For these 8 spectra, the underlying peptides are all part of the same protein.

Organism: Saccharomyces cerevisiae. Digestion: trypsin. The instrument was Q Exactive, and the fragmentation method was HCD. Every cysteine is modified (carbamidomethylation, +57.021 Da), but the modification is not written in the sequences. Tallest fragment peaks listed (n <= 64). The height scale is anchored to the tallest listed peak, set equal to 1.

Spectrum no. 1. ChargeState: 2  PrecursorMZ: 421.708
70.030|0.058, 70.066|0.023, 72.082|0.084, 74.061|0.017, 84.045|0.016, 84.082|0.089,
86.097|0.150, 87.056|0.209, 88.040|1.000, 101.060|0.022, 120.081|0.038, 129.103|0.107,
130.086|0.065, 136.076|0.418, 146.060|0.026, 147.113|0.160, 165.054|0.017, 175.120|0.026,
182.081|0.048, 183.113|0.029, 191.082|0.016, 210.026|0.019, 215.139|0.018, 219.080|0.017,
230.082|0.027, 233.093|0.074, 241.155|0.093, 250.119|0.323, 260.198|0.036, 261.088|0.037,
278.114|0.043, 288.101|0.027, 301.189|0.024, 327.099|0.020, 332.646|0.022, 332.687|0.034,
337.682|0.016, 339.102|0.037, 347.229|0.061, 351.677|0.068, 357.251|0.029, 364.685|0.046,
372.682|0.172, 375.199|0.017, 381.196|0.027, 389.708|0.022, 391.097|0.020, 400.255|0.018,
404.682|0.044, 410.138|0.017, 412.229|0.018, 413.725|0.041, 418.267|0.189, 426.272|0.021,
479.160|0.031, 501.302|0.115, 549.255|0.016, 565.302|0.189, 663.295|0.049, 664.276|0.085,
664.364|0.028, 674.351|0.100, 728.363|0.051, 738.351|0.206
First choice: NYM[Oxidation]ASLK (near certain, 99%)
Peaks accounted for:
- y1, 147.113
- y2, 260.198
- y3, 347.229
- y4, 418.267
- y5, 565.302
- y6, 728.363
- y6++, 364.685
- b2, 278.114
- y1-H2O, 129.103
- y1-NH3, 130.086
- y4-H2O, 400.255
- y5-CH4SO, 501.302
- y6-CH4SO, 664.364
- y6-CH4SO++, 332.687
- b2-NH3, 261.088
- b4-NH3, 479.160
- a1, 87.056
- a2, 250.119
- p-CH4SO++, 389.708
- immonium K-NH3, 84.082
- immonium L/I, 86.097
- immonium Y, 136.076

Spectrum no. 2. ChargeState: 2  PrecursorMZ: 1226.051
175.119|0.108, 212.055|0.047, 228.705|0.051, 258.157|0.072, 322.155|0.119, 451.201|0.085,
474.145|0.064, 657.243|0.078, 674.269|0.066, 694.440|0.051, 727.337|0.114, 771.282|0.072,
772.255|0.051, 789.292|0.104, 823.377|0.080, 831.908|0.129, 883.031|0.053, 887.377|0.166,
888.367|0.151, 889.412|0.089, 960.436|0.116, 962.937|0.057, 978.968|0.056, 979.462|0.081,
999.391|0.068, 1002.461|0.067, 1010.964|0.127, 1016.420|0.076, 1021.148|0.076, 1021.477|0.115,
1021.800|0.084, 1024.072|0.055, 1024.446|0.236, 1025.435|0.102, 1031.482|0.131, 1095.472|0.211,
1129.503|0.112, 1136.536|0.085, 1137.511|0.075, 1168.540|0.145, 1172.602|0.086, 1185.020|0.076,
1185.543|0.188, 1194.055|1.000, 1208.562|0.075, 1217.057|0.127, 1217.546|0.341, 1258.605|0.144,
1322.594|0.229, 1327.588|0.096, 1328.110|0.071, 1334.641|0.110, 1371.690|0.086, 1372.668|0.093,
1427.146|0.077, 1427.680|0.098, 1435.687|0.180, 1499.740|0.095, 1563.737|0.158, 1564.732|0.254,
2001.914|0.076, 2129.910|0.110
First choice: DSLDNEDVQLNLAHCYLEM[Oxidation]R (near certain, 99%)
Peaks accounted for:
- y1, 175.119
- y2, 322.155
- y3, 451.201
- y5, 727.337
- y6, 887.377
- y7, 1024.446
- y8, 1095.472
- y9, 1208.562
- y10, 1322.594
- y11, 1435.687
- y12, 1563.737
- y13++, 831.908
- y14++, 889.412
- y16++, 1010.964
- y19++, 1168.540
- b6, 674.269
- b7, 789.292
- b8, 888.367
- b9, 1016.420
- b10, 1129.503
- b13, 1427.680
- b14, 1564.732
- y2-CH4SO, 258.157
- y6-CH4SO, 823.377
- y7-CH4SO, 960.436
- y8-CH4SO, 1031.482
- y10-CH4SO, 1258.605
- y11-CH4SO, 1371.690
- y12-CH4SO, 1499.740
- y16-CH4SO++, 978.968
- y16-NH3++, 1002.461
- y19-CH4SO++, 1136.536
- b6-NH3, 657.243
- b7-H2O, 771.282
- b7-NH3, 772.255
- b9-NH3, 999.391
- p-CH4SO++, 1194.055
- p-H2O++, 1217.057
- p-NH3++, 1217.546
- internal-DNED, 474.145
- y16-CH4SO++ iso1, 979.462

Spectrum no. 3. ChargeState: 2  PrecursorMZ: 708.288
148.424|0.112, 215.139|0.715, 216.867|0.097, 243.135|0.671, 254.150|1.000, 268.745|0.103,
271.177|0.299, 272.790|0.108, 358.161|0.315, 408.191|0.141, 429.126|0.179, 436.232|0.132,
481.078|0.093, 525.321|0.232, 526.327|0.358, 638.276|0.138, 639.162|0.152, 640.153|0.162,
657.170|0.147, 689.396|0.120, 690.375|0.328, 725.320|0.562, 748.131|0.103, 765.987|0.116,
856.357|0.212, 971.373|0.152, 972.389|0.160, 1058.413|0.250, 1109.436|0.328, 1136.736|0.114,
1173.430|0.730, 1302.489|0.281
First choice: IEDSDMSTEM[Oxidation]NK (near certain, 99%)
Peaks accounted for:
- y3, 408.191
- y5, 638.276
- y6, 725.320
- y7, 856.357
- y8, 971.373
- y9, 1058.413
- y10, 1173.430
- y11, 1302.489
- b2, 243.135
- b3, 358.161
- y10-CH4SO, 1109.436
- a2, 215.139

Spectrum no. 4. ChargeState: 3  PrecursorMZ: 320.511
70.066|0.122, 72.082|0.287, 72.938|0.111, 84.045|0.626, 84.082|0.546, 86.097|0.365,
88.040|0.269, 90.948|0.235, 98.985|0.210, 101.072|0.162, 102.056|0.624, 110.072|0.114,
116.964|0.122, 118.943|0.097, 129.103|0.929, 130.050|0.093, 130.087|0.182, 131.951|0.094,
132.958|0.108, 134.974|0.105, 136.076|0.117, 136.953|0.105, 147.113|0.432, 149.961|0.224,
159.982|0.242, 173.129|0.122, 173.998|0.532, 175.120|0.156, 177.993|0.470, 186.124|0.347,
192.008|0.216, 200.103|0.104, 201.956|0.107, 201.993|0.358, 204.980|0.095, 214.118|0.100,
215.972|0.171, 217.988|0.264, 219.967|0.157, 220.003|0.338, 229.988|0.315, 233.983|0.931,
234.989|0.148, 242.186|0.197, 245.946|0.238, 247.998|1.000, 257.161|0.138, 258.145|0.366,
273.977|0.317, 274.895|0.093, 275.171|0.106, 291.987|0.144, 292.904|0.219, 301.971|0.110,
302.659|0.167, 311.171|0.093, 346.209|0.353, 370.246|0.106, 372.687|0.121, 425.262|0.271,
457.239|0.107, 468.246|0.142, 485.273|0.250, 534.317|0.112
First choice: KLQDEAQK (near certain, 99%)
Peaks accounted for:
- y1, 147.113
- y2, 275.171
- y3, 346.209
- b2, 242.186
- b3, 370.246
- b4, 485.273
- y1-H2O, 129.103
- y1-NH3, 130.087
- y2-H2O, 257.161
- y2-NH3, 258.145
- y4-H2O, 457.239
- b4-NH3, 468.246
- immonium E-H2O, 84.045
- immonium K-NH3, 84.082
- immonium L/I, 86.097
- immonium D, 88.040
- immonium Q, 101.072
- immonium E, 102.056

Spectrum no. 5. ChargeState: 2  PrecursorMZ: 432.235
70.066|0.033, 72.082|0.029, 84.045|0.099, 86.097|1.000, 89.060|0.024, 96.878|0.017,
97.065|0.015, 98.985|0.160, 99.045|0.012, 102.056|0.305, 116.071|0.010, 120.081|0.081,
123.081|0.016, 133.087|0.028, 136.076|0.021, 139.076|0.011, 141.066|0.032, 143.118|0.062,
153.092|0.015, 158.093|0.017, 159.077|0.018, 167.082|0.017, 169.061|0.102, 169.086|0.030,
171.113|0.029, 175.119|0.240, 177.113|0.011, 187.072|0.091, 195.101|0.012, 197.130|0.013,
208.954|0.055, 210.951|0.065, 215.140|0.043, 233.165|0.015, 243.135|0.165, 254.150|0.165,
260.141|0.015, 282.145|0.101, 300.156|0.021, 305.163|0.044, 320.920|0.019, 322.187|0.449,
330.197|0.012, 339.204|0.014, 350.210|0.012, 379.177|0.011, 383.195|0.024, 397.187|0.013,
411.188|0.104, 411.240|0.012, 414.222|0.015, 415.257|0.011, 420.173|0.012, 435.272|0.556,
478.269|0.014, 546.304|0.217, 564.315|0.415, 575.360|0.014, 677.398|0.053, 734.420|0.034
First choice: EGLELFR (near certain, 99%)
Peaks accounted for:
- y1, 175.119
- y2, 322.187
- y3, 435.272
- y4, 564.315
- y5, 677.398
- y5++, 339.204
- y6, 734.420
- b2, 187.072
- b3, 300.156
- y1-NH3, 158.093
- y2-NH3, 305.163
- y4-H2O, 546.304
- y5-H2O++, 330.197
- b2-H2O, 169.061
- b3-H2O, 282.145
- b4-H2O, 411.188
- a1, 102.056
- a2, 159.077
- internal-GL-CO, 143.118
- internal-GL, 171.113
- internal-LE-CO, 215.140
- internal-LE, 243.135
- immonium E-H2O, 84.045
- immonium L/I, 86.097
- immonium F, 120.081

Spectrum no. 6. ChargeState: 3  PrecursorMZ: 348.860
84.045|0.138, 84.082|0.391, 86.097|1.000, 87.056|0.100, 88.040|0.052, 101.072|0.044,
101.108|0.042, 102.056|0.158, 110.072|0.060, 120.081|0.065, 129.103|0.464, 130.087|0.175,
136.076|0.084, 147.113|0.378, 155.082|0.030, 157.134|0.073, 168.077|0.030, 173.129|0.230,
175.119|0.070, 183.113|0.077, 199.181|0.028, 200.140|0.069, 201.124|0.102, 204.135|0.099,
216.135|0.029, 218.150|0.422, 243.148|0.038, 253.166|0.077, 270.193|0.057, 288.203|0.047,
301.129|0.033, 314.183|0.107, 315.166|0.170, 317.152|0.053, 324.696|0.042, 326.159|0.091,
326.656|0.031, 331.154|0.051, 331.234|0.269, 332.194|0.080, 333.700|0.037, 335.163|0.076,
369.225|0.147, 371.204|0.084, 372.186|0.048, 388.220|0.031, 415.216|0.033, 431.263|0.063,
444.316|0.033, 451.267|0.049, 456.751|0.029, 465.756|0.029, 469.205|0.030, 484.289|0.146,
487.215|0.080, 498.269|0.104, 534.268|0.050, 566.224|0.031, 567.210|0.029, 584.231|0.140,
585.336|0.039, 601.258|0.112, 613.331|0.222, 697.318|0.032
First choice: KNEDNLLAK (near certain, 99%)
Peaks accounted for:
- y1, 147.113
- y2, 218.150
- y3, 331.234
- y4, 444.316
- b2, 243.148
- b3, 372.186
- b4, 487.215
- b5, 601.258
- y1-H2O, 129.103
- y1-NH3, 130.087
- y2-H2O, 200.140
- y2-NH3, 201.124
- b4-H2O, 469.205
- b5-NH3, 584.231
- b6-NH3, 697.318
- a1, 101.108
- immonium E-H2O, 84.045
- immonium K-NH3, 84.082
- immonium L/I, 86.097
- immonium N, 87.056
- immonium D, 88.040
- immonium E, 102.056

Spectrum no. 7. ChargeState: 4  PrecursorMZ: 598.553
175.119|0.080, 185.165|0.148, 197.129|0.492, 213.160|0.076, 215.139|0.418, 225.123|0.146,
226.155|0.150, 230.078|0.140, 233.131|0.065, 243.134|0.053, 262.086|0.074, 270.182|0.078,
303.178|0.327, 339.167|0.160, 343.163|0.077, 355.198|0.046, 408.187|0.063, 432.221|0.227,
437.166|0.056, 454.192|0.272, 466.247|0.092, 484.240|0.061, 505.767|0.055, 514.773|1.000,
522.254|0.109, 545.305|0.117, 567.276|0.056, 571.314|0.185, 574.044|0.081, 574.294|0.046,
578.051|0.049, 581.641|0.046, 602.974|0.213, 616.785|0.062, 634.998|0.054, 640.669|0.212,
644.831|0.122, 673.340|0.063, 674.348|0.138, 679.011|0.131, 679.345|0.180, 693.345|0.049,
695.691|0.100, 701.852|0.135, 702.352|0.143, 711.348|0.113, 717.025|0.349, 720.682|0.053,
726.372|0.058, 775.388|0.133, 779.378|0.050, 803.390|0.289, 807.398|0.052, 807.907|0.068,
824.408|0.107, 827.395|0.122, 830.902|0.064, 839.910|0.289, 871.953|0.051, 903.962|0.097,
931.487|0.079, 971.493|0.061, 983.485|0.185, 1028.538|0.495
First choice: ELNDLKEFNM[Oxidation]IPKEELEQR (near certain, 99%)
Peaks accounted for:
- y1, 175.119
- y2, 303.178
- y3, 432.221
- y4, 545.305
- y5, 674.348
- y6, 803.390
- y7, 931.487
- y7++, 466.247
- y8, 1028.538
- y8++, 514.773
- y9++, 571.314
- y10++, 644.831
- y11++, 701.852
- y12++, 775.388
- y13++, 839.910
- y14++, 903.962
- y14+++, 602.974
- y15+++, 640.669
- y16+++, 679.011
- y17+++, 717.025
- b2, 243.134
- y8-H2O++, 505.767
- y11-NH3++, 693.345
- y13-CH4SO++, 807.907
- y13-H2O++, 830.902
- y14-CH4SO++, 871.953
- b2-H2O, 225.123
- b3-H2O, 339.167
- b4-H2O, 454.192
- b5-H2O, 567.276
- b7-H2O, 824.408
- b8-H2O, 971.493
- b10-H2O++, 616.785
- a2, 215.139
- internal-PK, 226.155
- internal-ND, 230.078
- internal-NM[Oxidation], 262.086
- internal-LND, 343.163
- internal-PKE, 355.198
- internal-PKEE, 484.240
- internal-PKEELE, 726.372
- y16+++ iso1, 679.345
- y11++ iso1, 702.352

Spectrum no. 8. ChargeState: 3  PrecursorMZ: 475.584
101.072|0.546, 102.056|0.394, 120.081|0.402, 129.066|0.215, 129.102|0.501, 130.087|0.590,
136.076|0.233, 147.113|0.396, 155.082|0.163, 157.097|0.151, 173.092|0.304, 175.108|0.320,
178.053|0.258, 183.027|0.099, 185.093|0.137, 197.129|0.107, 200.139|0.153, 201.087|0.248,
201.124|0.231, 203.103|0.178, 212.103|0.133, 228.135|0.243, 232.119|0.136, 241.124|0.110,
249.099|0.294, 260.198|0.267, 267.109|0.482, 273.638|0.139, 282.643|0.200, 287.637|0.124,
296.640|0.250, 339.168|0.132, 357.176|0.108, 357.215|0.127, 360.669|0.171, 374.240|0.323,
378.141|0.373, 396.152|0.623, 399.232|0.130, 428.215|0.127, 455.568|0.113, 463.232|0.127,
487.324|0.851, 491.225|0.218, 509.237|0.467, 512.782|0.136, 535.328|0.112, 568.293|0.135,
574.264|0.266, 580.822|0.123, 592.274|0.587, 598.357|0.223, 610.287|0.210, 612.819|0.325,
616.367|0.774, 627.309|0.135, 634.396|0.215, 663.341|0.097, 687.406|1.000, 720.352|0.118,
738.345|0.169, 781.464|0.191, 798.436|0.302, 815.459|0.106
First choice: EHELTQAELNLK (near certain, 99%)
Peaks accounted for:
- y1, 147.113
- y2, 260.198
- y3, 374.240
- y4, 487.324
- y5, 616.367
- y6, 687.406
- y7, 815.459
- b2, 267.109
- b3, 396.152
- b4, 509.237
- b5, 610.287
- b6, 738.345
- y1-H2O, 129.102
- y1-NH3, 130.087
- y3-NH3, 357.215
- y5-H2O, 598.357
- y7-NH3, 798.436
- y7-H2O++, 399.232
- b2-H2O, 249.099
- b3-H2O, 378.141
- b4-H2O, 491.225
- b5-H2O, 592.274
- b5-H2O++, 296.640
- b6-H2O++, 360.669
- a1, 102.056
- internal-AE-CO, 173.092
- internal-LN-CO, 200.139
- internal-AE, 201.087
- internal-LN, 228.135
- internal-ELN-H2O, 339.168
- internal-ELN, 357.176
- internal-AELN, 428.215
- immonium Q, 101.072

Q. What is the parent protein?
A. RNA polymerase-associated protein CTR9 (CTR9, P89105).

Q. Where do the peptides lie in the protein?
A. EHELTQAELNLK (117-128), NYMASLK (198-204), KNEDNLLAK (367-375), IEDSDMSTEMNK (589-600), DSLDNEDVQLNLAHCYLEMR (726-745), EGLELFR (855-861), ELNDLKEFNMIPKEELEQR (862-880), KLQDEAQK (948-955).

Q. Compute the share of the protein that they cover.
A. Covered residues: 94/1077 (9%).